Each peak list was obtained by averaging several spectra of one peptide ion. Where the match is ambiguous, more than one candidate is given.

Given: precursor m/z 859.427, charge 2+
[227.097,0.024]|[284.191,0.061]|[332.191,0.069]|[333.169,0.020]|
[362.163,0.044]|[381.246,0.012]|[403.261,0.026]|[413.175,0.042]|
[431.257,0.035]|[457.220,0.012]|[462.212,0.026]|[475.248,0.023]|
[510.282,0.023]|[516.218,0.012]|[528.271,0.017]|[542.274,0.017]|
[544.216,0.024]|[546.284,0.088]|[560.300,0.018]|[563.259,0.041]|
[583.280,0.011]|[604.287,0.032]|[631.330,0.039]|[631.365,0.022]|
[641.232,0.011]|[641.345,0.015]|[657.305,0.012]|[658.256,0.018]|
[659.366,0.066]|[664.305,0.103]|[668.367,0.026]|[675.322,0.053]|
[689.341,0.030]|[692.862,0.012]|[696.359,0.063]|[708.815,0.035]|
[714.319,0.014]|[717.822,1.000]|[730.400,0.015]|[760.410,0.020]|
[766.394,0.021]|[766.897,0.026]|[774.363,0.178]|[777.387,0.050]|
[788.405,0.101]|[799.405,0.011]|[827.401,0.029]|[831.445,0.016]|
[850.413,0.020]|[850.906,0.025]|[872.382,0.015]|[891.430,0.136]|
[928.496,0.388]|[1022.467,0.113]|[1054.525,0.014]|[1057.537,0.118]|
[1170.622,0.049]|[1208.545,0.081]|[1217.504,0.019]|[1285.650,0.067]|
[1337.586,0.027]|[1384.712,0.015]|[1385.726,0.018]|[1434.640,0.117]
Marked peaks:
227.097: int PE
284.191: b3
333.169: y3
381.246: b4
413.175: int PEW
462.212: y4
510.282: b5
544.216: int PEWM
563.259: y5
658.256: int PEWMN
664.305: y6
668.367: a6
696.359: b6
708.815: y12-18(2+)
717.822: y12(2+)
774.363: y13(2+)
777.387: y7
799.405: a7
827.401: b7
850.413: precursor-18(2+)
850.906: precursor-17(2+)
891.430: y8
1022.467: y9
1054.525: b9
1208.545: y10
1337.586: y11
1434.640: y12
Peptide: GLLPEWMNLTTEDAK
Est. probability: 0.99
Theoretical neutral mass: 1716.8393 Da | Bonds covered: 11 of 14

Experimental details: The sample was obtained from Zea mays. Fragmentation technique: CID.